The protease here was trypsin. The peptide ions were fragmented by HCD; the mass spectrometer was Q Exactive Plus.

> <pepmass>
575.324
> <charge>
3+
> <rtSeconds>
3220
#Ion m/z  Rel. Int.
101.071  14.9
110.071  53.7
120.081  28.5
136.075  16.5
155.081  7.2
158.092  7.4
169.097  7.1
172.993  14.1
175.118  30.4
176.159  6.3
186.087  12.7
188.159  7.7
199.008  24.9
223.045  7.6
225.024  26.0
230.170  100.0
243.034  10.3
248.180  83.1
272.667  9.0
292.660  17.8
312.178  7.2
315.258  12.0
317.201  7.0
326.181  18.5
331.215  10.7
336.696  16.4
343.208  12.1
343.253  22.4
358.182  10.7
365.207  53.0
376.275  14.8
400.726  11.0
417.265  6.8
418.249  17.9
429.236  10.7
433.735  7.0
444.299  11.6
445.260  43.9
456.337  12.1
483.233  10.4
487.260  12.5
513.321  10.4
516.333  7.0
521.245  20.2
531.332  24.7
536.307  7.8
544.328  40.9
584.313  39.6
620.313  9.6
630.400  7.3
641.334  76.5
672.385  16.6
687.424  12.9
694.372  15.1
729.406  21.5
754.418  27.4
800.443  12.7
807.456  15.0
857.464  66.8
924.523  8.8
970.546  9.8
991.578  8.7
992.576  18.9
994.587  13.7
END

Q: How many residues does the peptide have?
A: Residues: 17.

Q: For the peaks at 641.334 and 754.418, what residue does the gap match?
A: Difference 113.084, in line with leucine or isoleucine (L/I) (residue mass 113.084).

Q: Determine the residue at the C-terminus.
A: R, that is, arginine.

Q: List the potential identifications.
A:
#1 [TMT6plex]-SGAVQGAGLLGPGSPAR 99%

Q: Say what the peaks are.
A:
175.12: y1 +R
343.21: y3 +PA
487.26: y5 +GS
584.31: y6 +P
292.66: y6(2+)
641.33: y7 +G
754.42: y8 +L
924.52: y10 +GL
317.20: b1 +[TMT6plex]-S
445.26: b3 +GA
544.33: b4 +V
672.39: b5 +Q
729.41: b6 +G
800.44: b7 +A
857.46: b8 +G
970.55: b9 +L
158.09: y1-NH3
326.18: y3-NH3
417.27: a3
516.33: a4
186.09: int GAG
101.07: imm. Q
230.17: cleaved tag

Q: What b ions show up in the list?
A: b1, b3, b4, b5, b6, b7, b8 and b9.

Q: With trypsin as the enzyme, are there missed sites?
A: Zero missed sites.

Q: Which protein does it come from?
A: SLAIN motif-containing protein 2 (Slain2, Q8CI08), residues 35 to 51.